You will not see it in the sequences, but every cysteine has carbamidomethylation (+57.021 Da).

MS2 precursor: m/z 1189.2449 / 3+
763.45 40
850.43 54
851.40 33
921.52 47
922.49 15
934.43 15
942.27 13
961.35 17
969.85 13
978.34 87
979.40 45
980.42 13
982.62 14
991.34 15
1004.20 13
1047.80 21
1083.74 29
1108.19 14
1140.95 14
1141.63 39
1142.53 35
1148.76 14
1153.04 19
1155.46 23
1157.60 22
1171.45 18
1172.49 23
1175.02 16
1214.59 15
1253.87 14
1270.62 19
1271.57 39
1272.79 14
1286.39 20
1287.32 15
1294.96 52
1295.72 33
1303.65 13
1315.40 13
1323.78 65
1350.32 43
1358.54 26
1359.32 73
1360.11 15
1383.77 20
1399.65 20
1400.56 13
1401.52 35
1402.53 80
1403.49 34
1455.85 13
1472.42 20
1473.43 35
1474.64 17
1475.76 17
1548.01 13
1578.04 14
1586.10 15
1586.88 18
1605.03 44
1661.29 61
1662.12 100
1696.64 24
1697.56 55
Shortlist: {"LLGCHFIGSVAGELINEAVLAMEYGASCEDIAR": 0.90}
Monoisotopic mass: 3564.7051 Da
Mass error: +2.2 ppm
Explained intensity: 37%
Precursor neutral mass: 3564.713 Da
Stretches of unproven order: L1-A21, C28-A32
What each peak is: 978.34: y9, 1402.53: b27^2, 850.43: y7, 1294.96: b24^2, 921.52: y8, 979.40: y9 isotope, 763.45: y6, 1141.63: y10, 1142.53: y10 isotope, 1401.52: y12, 1473.43: b28-H2O^2, 851.40: y7 isotope, 1696.64: b32^2, 1047.80: b20^2 or y19-H2O^2, 1270.62: y11, 922.49: y8 isotope, 1148.76: b22^2

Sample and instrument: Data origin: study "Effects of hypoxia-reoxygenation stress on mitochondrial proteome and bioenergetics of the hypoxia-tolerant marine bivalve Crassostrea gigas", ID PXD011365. The sample was prepared from Magallana gigas. Proteolysis was carried out with trypsin. The fragment scans are low resolution (about ±0.5 m/z).